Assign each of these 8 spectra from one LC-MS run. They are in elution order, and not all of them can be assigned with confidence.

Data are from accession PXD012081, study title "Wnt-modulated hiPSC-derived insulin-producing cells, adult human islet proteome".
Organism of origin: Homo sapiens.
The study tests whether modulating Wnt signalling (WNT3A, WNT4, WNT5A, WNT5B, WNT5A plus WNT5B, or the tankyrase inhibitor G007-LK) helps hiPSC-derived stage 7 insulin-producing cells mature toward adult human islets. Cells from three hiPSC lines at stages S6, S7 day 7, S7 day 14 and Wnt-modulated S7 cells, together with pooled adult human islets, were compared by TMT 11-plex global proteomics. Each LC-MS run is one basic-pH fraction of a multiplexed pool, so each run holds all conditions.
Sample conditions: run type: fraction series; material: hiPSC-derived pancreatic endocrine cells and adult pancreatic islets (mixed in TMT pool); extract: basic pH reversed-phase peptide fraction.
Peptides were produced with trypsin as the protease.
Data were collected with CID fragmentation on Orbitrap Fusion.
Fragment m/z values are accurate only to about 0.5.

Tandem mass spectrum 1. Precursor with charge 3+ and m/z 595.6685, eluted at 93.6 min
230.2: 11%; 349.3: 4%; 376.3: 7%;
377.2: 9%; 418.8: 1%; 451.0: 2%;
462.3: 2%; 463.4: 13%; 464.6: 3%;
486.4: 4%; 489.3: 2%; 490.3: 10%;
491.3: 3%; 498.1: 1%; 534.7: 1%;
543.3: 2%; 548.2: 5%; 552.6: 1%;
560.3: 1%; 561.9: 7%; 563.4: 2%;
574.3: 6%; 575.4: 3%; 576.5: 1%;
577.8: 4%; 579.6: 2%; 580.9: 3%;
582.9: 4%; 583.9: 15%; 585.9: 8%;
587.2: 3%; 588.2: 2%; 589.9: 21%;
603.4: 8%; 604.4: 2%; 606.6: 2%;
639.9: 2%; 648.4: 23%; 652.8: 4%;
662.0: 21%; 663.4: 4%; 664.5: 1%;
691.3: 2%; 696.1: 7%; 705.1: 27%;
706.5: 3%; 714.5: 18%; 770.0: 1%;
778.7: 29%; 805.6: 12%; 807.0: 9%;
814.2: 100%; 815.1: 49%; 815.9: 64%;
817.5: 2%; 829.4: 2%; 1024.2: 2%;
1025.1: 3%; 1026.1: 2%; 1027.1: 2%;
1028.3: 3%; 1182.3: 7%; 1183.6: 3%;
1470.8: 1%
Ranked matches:
- [TMT6plex]-FLIPNASQAESK[TMT6plex] with a sodium ion in place of a proton (+21.982 Da) (unlocalised) - 90%
Fragment ions: 349.3 a1+, 376.3 y1+, 377.2 b1+, 462.3 a2+, 463.4 y2+, 486.4 y7++, 490.3 b2+, 491.3 b2+ M+1, 582.9 y9-H2O++, 589.9 p-H2O+++, 603.4 b3+, 604.4 b3+ M+1, 648.4 y10++, 652.8 b10-H2O++, 662.0 b10++, 705.1 y11++

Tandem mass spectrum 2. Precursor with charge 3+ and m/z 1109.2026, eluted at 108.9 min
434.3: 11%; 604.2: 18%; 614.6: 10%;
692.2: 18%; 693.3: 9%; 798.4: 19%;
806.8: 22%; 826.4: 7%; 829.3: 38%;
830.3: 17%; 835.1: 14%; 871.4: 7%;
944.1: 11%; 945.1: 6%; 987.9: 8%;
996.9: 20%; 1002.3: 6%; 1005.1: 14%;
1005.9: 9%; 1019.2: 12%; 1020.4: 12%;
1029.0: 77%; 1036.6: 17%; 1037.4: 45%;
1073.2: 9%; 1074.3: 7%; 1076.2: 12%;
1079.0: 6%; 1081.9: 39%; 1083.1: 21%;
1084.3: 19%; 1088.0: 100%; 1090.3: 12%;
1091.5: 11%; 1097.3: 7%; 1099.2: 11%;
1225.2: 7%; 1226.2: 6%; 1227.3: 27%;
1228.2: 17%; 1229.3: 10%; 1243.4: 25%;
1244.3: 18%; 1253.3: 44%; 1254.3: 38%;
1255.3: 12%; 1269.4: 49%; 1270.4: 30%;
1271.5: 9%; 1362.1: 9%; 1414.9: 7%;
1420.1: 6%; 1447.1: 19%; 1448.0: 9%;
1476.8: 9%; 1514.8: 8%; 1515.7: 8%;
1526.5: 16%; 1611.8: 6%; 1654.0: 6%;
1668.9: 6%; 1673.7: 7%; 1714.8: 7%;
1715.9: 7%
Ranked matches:
- [TMT6plex]-GFP[Oxidation]GPP[Oxidation]GP[Oxidation]DGLP[Oxidation]GSMGPP[Oxidation]GTP[Oxidation]SVDHGFLVTR - 30%
Fragment ions: 434.3 b2+, 604.2 b4+, 692.2 y6+, 693.3 y6+ M+1, 806.8 y15++, 829.3 y7+, 830.3 y7+ M+1, 835.1 y16++, 871.4 b7+, 944.1 y18++ or y8+, 1029.0 y20++, 1099.2 b9+, 1243.4 y11+, 1244.3 y11+ M+1, 1269.4 b11+, 1270.4 b11+ M+1, 1420.1 b27++, 1447.1 y29++, 1514.8 y14+, 1515.7 y14+ M+1, 1526.5 b14+, 1611.8 y15+, 1714.8 b16+, 1715.9 b16+ M+1

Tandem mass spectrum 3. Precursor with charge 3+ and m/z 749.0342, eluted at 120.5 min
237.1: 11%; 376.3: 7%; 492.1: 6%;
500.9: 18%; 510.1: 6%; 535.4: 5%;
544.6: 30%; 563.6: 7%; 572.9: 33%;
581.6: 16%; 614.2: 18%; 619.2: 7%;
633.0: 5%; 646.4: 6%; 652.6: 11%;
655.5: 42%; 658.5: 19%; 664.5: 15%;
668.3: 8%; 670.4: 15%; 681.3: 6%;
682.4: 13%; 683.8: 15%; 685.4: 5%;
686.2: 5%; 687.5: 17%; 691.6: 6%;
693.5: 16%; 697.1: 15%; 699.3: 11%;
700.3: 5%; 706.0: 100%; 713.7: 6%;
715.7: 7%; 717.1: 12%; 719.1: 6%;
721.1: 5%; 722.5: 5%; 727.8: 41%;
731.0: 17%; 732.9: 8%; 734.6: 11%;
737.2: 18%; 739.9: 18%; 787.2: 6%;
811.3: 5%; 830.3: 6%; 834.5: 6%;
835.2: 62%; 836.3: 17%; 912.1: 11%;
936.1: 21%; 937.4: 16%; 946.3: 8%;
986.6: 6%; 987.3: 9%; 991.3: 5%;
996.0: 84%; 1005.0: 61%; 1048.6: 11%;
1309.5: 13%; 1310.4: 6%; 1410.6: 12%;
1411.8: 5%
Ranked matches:
- [TMT6plex]-ATLVESSTSGFTPGGGGSSVSM - 90%
Termini: one end was not made by the enzyme
Fragment ions: 237.1 y2+, 492.1 y5-H2O+, 510.1 y5+, 581.6 b10++, 614.2 b4+, 655.5 b11++, 681.3 y8+, 706.0 b12++, 811.3 b15++, 830.3 b6+, 835.2 y10+, 836.3 y10+ M+1, 912.1 b18++, 936.1 y11+, 946.3 b19-H2O++, 996.0 b20-H2O++, 1005.0 b20++, 1048.6 b21++, 1309.5 b11+, 1310.4 b11+ M+1, 1410.6 b12+, 1411.8 b12+ M+1

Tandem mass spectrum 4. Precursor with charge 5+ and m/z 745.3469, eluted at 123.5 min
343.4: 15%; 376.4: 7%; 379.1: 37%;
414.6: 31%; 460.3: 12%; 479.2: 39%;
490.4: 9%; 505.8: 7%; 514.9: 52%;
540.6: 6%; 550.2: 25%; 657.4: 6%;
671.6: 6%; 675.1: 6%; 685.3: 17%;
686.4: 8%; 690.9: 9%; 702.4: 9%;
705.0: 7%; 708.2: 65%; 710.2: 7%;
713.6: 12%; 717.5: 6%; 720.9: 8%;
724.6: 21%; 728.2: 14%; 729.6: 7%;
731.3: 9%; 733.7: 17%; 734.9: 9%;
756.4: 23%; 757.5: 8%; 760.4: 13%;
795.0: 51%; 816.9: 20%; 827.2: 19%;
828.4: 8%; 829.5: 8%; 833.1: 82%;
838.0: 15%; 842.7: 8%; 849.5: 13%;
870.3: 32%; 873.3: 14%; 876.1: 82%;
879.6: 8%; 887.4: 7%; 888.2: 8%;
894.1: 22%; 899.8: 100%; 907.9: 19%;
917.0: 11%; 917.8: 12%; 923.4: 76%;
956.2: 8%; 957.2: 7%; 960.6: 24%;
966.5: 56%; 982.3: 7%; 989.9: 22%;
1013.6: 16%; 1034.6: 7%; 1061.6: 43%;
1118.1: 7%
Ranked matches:
- [TMT6plex]-TEPQAAEAAENFLPDEDVHC[Carbamidomethyl]DC[Carbamidomethyl]LVAFGHHGR isolated at M+1 - 35%
Fragment ions: 460.3 b2+, 657.4 a4+, 685.3 b4+, 686.4 b4+ M+1, 710.2 y6+, 756.4 b5+, 757.5 b5+ M+1, 833.1 y14++, 907.9 b15++

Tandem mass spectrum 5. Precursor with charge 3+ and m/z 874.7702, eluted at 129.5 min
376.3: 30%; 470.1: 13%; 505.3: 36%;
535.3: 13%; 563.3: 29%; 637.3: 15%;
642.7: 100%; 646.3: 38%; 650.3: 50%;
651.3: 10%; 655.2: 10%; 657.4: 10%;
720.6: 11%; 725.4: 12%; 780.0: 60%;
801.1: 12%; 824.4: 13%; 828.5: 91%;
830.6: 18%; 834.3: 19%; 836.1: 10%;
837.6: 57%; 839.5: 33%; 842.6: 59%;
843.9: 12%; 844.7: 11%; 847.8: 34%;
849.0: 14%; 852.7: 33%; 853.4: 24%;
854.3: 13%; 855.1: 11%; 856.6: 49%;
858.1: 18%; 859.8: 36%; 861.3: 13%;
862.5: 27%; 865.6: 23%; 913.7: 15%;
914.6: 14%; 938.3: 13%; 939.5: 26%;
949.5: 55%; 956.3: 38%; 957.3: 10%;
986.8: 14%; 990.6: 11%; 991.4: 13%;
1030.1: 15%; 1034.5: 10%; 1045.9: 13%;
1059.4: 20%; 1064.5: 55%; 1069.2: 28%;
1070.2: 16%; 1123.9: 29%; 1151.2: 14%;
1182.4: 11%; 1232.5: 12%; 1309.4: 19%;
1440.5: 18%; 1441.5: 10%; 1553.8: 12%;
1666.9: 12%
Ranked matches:
- [TMT6plex]-GFESPSDN[Deamidated]SSAMLLQWHEK[TMT6plex] - 99%
Fragment ions: 376.3 y1+, 505.3 y2+, 535.3 a3+ or y6++, 563.3 b3+, 642.7 y3+, 646.3 b11-H2O++, 650.3 b4+, 651.3 b4+ M+1, 655.2 b11++, 657.4 y8++, 780.0 y11++, 828.5 y4+, 834.3 b6+ or b14++, 837.6 y12++, 939.5 y5-NH3+, 949.5 b7+, 956.3 y5+, 957.3 y5+ M+1, 986.8 y15++, 991.4 b16++, 1059.4 b17++, 1064.5 b8+, 1123.9 b18++, 1440.5 b12+, 1441.5 b12+ M+1, 1553.8 b13+, 1666.9 b14+

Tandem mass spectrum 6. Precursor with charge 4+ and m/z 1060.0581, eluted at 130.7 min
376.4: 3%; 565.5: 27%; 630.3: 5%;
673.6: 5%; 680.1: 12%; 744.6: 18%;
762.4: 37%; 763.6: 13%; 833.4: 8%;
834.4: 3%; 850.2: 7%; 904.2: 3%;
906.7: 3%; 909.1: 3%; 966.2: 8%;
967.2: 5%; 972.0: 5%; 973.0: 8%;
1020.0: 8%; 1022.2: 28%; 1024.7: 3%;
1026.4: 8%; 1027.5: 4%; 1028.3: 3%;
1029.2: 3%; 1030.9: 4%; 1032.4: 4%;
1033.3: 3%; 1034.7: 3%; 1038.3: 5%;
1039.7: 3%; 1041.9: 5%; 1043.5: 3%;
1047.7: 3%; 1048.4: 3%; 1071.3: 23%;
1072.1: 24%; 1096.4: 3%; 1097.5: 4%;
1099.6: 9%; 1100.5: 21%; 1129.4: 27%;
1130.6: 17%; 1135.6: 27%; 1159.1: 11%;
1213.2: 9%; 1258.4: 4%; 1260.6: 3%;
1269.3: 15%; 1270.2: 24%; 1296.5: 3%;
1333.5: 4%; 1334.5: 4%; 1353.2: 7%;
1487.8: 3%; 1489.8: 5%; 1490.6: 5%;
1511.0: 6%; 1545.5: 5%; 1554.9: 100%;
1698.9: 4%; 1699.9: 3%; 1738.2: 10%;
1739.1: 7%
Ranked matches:
- [TMT6plex]-EK[TMT6plex]QQDATVEPETEVVGPELPDDLEPQAAPTSTK[TMT6plex] isolated at M+1 - 90%
Fragment ions: 376.4 y1+, 565.5 y9++, 680.1 b8++, 744.6 b9++, 762.4 y5+, 833.4 y6+, 834.4 y6+ M+1, 906.7 y15++, 1020.0 y17++, 1022.2 b14++, 1032.4 y8+, 1033.3 y8+ M+1, 1071.3 b15++, 1097.5 y19++, 1100.5 b16++, 1129.4 y9+, 1213.2 b18++, 1269.3 b19++, 1487.8 b9+, 1698.9 y14+, 1699.9 y14+ M+1, 1738.2 b28++

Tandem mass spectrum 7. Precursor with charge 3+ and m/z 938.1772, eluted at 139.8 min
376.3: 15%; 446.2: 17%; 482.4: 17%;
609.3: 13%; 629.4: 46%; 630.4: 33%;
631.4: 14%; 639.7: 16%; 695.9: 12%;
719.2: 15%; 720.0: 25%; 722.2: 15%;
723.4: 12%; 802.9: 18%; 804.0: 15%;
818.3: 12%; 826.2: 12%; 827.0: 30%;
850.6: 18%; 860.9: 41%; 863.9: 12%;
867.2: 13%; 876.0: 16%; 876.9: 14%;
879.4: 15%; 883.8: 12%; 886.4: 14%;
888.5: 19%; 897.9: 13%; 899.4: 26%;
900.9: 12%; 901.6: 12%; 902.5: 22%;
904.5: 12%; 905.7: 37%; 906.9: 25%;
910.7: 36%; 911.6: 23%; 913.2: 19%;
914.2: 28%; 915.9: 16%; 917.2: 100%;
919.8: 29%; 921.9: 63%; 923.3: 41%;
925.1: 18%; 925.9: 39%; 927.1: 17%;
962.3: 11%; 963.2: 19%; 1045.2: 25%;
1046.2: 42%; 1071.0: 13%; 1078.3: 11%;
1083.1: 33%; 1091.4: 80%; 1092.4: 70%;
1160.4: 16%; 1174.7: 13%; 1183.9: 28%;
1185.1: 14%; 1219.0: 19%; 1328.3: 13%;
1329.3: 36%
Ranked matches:
- [TMT6plex]-VK[TMT6plex]LDHDGAILDVDEDDVEK[TMT6plex] - 55%
Fragment ions: 376.3 y1+, 482.4 y6++, 925.9 b13++, 1219.0 b18++

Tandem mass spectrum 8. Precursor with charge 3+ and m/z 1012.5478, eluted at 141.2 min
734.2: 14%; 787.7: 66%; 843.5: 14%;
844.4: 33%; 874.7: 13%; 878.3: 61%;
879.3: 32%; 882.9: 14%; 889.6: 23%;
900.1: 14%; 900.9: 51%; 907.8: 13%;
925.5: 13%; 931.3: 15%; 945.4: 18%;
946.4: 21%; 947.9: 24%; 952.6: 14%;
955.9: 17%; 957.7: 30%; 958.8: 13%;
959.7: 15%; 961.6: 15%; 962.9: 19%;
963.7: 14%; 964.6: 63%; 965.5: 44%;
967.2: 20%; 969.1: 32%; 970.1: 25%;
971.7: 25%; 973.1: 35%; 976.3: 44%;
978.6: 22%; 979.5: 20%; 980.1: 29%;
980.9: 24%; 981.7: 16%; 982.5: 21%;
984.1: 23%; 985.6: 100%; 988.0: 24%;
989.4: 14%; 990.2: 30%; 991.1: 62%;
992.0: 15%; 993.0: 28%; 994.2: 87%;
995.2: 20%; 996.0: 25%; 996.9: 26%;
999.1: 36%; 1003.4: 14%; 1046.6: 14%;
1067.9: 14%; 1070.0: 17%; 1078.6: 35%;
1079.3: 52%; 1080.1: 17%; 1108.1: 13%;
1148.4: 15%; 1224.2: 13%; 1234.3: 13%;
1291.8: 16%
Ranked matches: none found